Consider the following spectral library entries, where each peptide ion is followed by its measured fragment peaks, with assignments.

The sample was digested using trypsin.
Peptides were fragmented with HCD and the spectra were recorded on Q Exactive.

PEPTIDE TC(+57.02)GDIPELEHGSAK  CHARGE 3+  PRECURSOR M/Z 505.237
195.088;20 internal-HG
197.129;9
199.108;40 internal-PE-CO
200.139;17 y2-H2O
201.124;17 y2-NH3
207.113;28
210.022;15
212.102;11
218.059;20 internal-C(+57.02)G
218.151;16 y2
219.149;17
221.104;9
221.128;8
227.048;15
227.103;44 internal-PE
228.101;8
234.091;14 a2
240.135;18
244.094;9
247.144;23
260.197;29
262.086;33 b2
267.109;14 internal-EH
282.120;16 internal-HGS
305.184;10 y3
333.086;83 internal-C(+57.02)GD
340.189;10 internal-IPE
344.193;9 y4-H2O
353.157;17 internal-HGSA
362.207;39 y4
407.269;11
418.178;12
418.996;16
423.466;8
434.134;24 b4
446.172;11 internal-C(+57.02)GDI
466.238;11
469.230;15 internal-PELE
475.239;14 y9-H2O^2+
481.250;11 y5-H2O
484.247;72 y9^2+
498.221;9
499.265;79 y5
524.252;9
578.294;32
606.292;21 internal-PELEH
610.301;19 y6-H2O
611.277;8 y6-NH3
628.305;32 y6
664.316;11
723.371;10 y7-H2O
741.394;54 y7
742.388;23
750.347;22
779.351;9
803.368;13
821.380;21
840.396;10
852.420;20 y8-H2O
870.431;49 y8
949.481;14 y9-H2O
967.487;100 y9
1000.463;13
1293.363;9
Estimated probability: 99%

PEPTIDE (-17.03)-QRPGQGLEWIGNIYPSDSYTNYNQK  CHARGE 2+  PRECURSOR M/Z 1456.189
226.155;10
227.102;10
243.109;12 internal-NQ
257.162;14 y2-H2O
258.145;32 y2-NH3
268.140;16 b2
275.171;12 y2
278.115;13 internal-NY
283.141;12 internal-PGQ
300.120;14 internal-PSD
323.208;12
337.152;12
354.177;9
355.162;26
369.143;9
372.189;18 y3-NH3
387.150;11 internal-PSDS
389.215;26 y3
522.219;10
535.256;11 y4-NH3
552.278;29 y4
566.368;32
582.289;16 internal-PGQGLE
590.272;17 b6-NH3
615.247;12
633.256;14
649.295;9 y5-NH3
666.322;22 y5
692.386;9
703.355;11 b7-NH3
747.301;11
750.346;11 y6-NH3
765.309;10
767.373;19 y6
821.431;19 a8
849.422;53 b8
928.373;9
940.449;10
1007.508;13 a9
1017.454;18 y8
1035.497;24 b9
1120.592;39 a10
1148.600;25 b10
1149.589;17
1154.582;9
1205.618;13 b11
1282.536;10
1291.657;12 a12
1299.542;14 y11-NH3
1316.576;37 y11
1319.656;42 b12
1404.740;78 a13
1432.733;27 b13
1480.637;10
1551.799;14
1567.804;100 a14
1571.893;20
1595.799;77 b14
1751.892;9
1894.903;47 b17
2117.991;16
2219.073;11
2360.079;9 b21
2496.140;10
Estimated probability: 99%

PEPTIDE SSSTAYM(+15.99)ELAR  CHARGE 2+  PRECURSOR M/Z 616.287
189.087;4
195.077;4
196.109;6
198.088;6
201.123;9
207.113;8
212.103;4
213.089;4
216.096;3
224.103;9
226.082;11
226.119;6
228.100;4
229.117;6
230.082;7
235.108;4
240.098;5
242.113;11 internal-STA-H2O
244.093;19 b3-H2O
246.156;15 y2
247.109;8
258.109;7
260.125;5 internal-STA
270.109;5
277.086;3
300.163;4
317.149;4
318.143;4
325.186;5
326.170;3
327.131;13
329.145;4
342.210;4 y3-NH3
345.143;7 b4-H2O
359.240;18 y3
376.152;6
380.155;5
398.168;7
399.695;6 y6^2+
470.278;5 y4-H2O
488.284;30 y4
529.283;4
571.323;39 y5-CH4SO
635.320;34 y5
691.344;5
734.385;100 y6-CH4SO
776.356;5
798.384;43 y6
805.422;81 y7-CH4SO
862.441;5
869.420;27 y7
906.466;32 y8-CH4SO
957.486;8
970.457;7
978.534;6
993.501;30 y9-CH4SO
1057.503;9 y9
Estimated probability: 99%

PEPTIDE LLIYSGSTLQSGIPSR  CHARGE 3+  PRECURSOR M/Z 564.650
185.092;6 internal-PS
187.145;6 internal-TL-CO
198.087;5
199.181;59 a2
201.124;6
202.118;6
215.139;7 internal-TL
223.108;5
227.176;51 b2
228.098;5
242.151;6 internal-LQ
245.125;8 y2-NH3
249.160;17 internal-IY-CO
255.109;6
262.152;7 y2
270.181;9
277.156;7 internal-IY
286.141;7
288.203;8
290.114;6
297.121;7
299.172;5
315.131;6
324.168;6
340.261;10 b3
341.189;11 y3-H2O
342.177;50 y3-NH3
353.219;5
359.204;74 y3
363.698;11 y7-H2O^2+
364.191;7 y7-NH3^2+
371.231;5
377.145;5
410.205;6
460.183;5
472.290;10 y4
529.311;35 y5
548.293;8
573.268;5
591.282;7
594.268;5
616.342;100 y6
647.356;5
686.355;5
695.355;17
704.364;6
709.365;9
726.390;17 y7-H2O
727.377;28 y7-NH3
730.397;13
744.402;54 y7
759.390;30
766.391;15
799.430;5
839.481;5 y8-H2O
857.481;12 y8
858.463;23
867.441;6
954.470;8
958.524;8
1014.545;9
1045.567;5 y10
1102.583;6 y11
1189.614;13 y12
Estimated probability: 99%